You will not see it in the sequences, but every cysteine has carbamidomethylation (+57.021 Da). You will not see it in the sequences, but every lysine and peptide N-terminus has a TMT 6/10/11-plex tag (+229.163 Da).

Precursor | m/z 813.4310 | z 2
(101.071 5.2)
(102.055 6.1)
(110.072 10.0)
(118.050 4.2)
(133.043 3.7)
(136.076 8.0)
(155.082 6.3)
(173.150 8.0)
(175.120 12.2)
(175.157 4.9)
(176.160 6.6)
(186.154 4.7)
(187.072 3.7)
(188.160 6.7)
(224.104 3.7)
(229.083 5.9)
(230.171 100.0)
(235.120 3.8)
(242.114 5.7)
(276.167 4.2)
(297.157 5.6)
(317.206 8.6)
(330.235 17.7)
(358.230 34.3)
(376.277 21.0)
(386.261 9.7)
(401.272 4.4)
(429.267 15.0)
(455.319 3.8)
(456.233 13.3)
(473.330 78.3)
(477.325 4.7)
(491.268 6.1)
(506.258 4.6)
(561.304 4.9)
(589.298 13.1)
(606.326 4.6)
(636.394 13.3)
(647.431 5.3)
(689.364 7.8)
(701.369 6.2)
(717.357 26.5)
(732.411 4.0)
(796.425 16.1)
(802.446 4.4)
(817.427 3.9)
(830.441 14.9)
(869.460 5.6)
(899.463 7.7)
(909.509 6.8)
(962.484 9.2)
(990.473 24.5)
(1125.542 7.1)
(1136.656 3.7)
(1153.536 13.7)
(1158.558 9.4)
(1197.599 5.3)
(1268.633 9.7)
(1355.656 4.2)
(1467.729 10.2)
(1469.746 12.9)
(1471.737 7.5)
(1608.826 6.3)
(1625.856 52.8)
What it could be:
1) QACQLCYPK | very high
Monoisotopic mass: 1624.8471 Da
Error: +0.2 ppm
Bonds covered: 8 of 8
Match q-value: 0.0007
Residues the ladder does not order: none
Peak labels: [(376.277, "y1"), (473.330, "y2"), (636.394, "y3"), (796.425, "y4"), (909.509, "y5"), (1197.599, "y7"), (1268.633, "y8"), (358.230, "b1"), (429.267, "b2"), (589.298, "b3"), (717.357, "b4"), (830.441, "b5"), (990.473, "b6"), (1153.536, "b7"), (455.319, "y2-H2O"), (330.235, "a1"), (401.272, "a2"), (561.304, "a3"), (689.364, "a4"), (802.446, "a5"), (962.484, "a6"), (1125.542, "a7"), (1625.856, "precursor"), (101.071, "imm. Q"), (133.043, "imm. C(cam)"), (136.076, "imm. Y"), (230.171, "tag ion")]

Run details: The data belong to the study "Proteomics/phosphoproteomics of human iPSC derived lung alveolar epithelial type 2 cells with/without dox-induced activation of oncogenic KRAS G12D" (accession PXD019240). The sample was taken from Homo sapiens. The sample: strain: iPSC line with NKX2-1 GFP and SFTPC tdTomato reporters; material: iPSC-derived alveolar epithelial type 2 cells; genotype: doxycycline-inducible KRAS G12D in AAVS1; extract: whole proteome; tmt mix: doxycycline vs vehicle. The proteins were cleaved with trypsin. The instrument used was Q Exactive HF-X. Where isotope peaks gave a fragment's charge, it was converted to its singly charged m/z.